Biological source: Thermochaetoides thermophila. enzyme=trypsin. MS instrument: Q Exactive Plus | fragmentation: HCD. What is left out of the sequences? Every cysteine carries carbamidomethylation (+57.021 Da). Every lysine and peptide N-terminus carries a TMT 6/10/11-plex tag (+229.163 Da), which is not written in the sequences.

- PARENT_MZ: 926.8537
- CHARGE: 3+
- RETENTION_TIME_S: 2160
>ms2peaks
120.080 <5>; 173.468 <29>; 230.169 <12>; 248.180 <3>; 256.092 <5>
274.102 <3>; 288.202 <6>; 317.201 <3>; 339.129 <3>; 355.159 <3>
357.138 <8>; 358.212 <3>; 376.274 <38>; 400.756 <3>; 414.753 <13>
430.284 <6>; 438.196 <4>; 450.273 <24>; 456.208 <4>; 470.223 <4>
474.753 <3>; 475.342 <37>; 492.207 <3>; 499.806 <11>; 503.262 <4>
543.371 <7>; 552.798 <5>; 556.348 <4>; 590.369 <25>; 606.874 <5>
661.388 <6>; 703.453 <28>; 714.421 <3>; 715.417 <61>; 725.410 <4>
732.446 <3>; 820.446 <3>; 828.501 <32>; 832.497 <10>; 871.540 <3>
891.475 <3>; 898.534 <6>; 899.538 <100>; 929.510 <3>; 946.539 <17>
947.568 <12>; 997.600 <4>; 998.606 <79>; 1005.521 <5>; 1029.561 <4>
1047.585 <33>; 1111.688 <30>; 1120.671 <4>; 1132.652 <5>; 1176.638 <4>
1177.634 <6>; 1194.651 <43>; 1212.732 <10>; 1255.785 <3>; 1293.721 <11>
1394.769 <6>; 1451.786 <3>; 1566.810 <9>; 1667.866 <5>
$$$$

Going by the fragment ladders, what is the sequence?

The precursor at m/z 926.8537, charge 3+, has a neutral mass of 2777.539 Da.

Here is the y series, read from the C-terminus and starting from water plus a proton (19.018):
y1 376.274: +357.256 = K(+229.16)
y2 475.342: +99.068 = V
y3 590.369: +115.027 = D
y4 703.453: +113.084 = L/I
y5 832.497: +129.044 = E
y6 946.539: +114.042 = N
y7 1047.585: +101.046 = T
y8 1194.651: +147.066 = F
y9 1293.721: +99.070 = V
y10 1394.769: +101.048 = T
y11 1451.786: +57.017 = G
y12 1566.810: +115.024 = perhaps D
y13 1667.866: +101.056 = T
End of the y ladder to MH+: 1110.68 = residues not identified by this step

In the b series, reading runs from the N-terminus and begins at a proton (1.007):
b1 317.201: +316.194 = S with the terminal +229.16
b2 430.284: +113.083 = L/I
b3 543.371: +113.087 = L/I
b5 715.417: +172.046 = perhaps D + G (order unknown)
b6 828.501: +113.084 = L/I
b7 899.538: +71.037 = A
b8 998.606: +99.068 = V
b9 1111.688: +113.082 = L/I
b10 1212.732: +101.044 = T

Combined: SLL<gap 172.046>LAVLT<gap 115.024>GTVFTNELDVK. These steps give only the mass of each gap. L is written for L/I.

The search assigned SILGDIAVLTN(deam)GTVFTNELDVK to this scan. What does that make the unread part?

172.046 = GD (calculated 172.048)
115.024 = N(deam) (calculated 115.027)
The whole peptide comes to 2777.547 Da, against 2777.539 measured.

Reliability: almost certain, 98%
Matched peaks: imm(F) = 120.080 | tag ion = 230.169 | int TN(deam)G-H2O = 256.092 | int TN(deam)G = 274.102 | b1 = 317.201 | y1 = 376.274 | b2 = 430.284 | y2 = 475.342 | int FTNE = 492.207 | b3 = 543.371 | y3 = 590.369 | y4 = 703.453 | b5 = 715.417 | b6 = 828.501 | y5 = 832.497 | a7 = 871.540 | b7 = 899.538 | y6-NH3 = 929.510 | y6 = 946.539 | b8 = 998.606 | y7 = 1047.585 | b9 = 1111.688 | y8-H2O = 1176.638 | y8-NH3 = 1177.634 | y8 = 1194.651 | b10 = 1212.732 | y9 = 1293.721 | y10 = 1394.769 | y11 = 1451.786 | y12 = 1566.810 | y13 = 1667.866